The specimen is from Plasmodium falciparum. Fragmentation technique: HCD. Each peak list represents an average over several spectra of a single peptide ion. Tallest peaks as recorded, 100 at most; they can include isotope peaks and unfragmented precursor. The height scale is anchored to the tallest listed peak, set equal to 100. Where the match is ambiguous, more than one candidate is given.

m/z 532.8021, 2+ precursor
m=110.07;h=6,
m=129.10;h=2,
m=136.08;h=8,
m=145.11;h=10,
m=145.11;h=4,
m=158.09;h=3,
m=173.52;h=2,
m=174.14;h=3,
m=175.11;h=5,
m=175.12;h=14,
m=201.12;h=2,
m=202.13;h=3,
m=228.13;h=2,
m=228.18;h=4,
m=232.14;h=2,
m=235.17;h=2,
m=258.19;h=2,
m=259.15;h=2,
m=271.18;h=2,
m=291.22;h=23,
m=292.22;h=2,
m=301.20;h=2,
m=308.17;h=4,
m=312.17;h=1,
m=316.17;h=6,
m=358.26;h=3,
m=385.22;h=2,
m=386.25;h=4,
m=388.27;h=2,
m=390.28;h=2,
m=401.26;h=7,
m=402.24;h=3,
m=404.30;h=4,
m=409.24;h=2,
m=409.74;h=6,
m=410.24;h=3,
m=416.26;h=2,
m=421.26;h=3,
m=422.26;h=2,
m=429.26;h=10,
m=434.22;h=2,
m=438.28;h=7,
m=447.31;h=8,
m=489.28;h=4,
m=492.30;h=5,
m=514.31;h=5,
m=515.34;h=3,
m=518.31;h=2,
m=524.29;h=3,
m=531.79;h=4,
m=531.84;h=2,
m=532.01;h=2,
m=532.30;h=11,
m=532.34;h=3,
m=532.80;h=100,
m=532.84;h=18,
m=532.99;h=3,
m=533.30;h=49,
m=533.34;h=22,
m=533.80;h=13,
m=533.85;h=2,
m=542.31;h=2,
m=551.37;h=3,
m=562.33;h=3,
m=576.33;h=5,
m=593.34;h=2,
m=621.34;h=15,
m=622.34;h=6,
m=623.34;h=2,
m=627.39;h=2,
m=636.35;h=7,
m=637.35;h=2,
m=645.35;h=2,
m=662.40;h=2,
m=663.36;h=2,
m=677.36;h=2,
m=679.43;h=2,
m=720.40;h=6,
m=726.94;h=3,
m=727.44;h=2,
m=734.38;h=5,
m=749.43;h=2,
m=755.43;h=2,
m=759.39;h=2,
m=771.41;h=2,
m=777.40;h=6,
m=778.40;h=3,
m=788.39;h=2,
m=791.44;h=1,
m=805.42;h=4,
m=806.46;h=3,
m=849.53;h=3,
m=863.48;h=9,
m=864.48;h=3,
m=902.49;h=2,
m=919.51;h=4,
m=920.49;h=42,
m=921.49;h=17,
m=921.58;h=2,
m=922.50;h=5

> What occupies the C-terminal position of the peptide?
R (arginine).

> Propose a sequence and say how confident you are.
(+144.10)-GGGIFSNLR
Match confidence: confident

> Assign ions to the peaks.
y1: 175.12
y3: 402.24
y4: 489.28
y5: 636.35
y6: 749.43
y7: 806.46
y8: 863.48
b1: 202.13
b2: 259.15
b3: 316.17
b4: 429.26
b5: 576.33
b6: 663.36
b7: 777.40
y1-NH3: 158.09
y2-NH3: 271.18
y3-NH3: 385.22
b6-H2O: 645.35
b7-H2O: 759.39
a1: 174.14
a4: 401.26
parent-NH3^2: 524.29
parent^2: 532.80
internal GGI: 228.13
whole tag: 145.11
parent^2 M+1: 533.30
parent^2 M+2: 533.80
y5 M+1: 637.35
b7 M+1: 778.40
y8 M+1: 864.48

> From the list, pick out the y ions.
y1, y3, y4, y5, y6, y7 and y8.

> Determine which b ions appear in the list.
b1, b2, b3, b4, b5, b6 and b7.

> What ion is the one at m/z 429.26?
The ion b4 accounts for m/z 429.26: the first 4 residues (GGGI), charge 1+.